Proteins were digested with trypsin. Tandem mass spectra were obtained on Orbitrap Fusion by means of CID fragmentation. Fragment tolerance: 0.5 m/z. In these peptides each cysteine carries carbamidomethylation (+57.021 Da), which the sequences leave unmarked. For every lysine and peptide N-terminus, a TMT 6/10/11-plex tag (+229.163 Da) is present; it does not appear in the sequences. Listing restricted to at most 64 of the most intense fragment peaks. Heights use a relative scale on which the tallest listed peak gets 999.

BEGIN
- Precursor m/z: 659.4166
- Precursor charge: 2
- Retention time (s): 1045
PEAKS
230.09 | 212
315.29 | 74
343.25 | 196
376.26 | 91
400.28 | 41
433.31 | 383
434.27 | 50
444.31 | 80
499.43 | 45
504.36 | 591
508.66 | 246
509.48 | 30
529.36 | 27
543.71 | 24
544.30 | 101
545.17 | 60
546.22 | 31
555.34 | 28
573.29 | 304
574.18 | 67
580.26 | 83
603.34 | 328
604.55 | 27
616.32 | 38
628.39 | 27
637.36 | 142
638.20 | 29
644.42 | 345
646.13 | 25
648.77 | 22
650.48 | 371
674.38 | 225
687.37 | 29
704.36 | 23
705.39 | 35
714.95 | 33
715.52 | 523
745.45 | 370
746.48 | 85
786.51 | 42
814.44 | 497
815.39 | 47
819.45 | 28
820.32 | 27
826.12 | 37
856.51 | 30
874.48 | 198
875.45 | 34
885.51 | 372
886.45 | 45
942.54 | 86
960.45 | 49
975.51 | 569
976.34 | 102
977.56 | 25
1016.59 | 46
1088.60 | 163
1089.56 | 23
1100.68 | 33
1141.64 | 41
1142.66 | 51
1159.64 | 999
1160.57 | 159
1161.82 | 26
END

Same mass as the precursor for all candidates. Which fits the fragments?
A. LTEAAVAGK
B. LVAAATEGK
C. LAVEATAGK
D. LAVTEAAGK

A

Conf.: 0.99
Assignments:
- a1, 315.29
- b1, 343.25
- y1, 376.26
- y2, 433.31
- y2 M+1, 434.27
- b2, 444.31
- y3, 504.36
- b3-H2O, 555.34
- b3, 573.29
- b3 M+1, 574.18
- y4, 603.34
- b4, 644.42
- p-H2O^2+, 650.48
- y5, 674.38
- a5, 687.37
- b5, 715.52
- y6, 745.45
- y6 M+1, 746.48
- a6, 786.51
- b6, 814.44
- b6 M+1, 815.39
- y7-H2O, 856.51
- y7, 874.48
- y7 M+1, 875.45
- b7, 885.51
- b7 M+1, 886.45
- b8, 942.54
- y8, 975.51
- y8 M+1, 976.34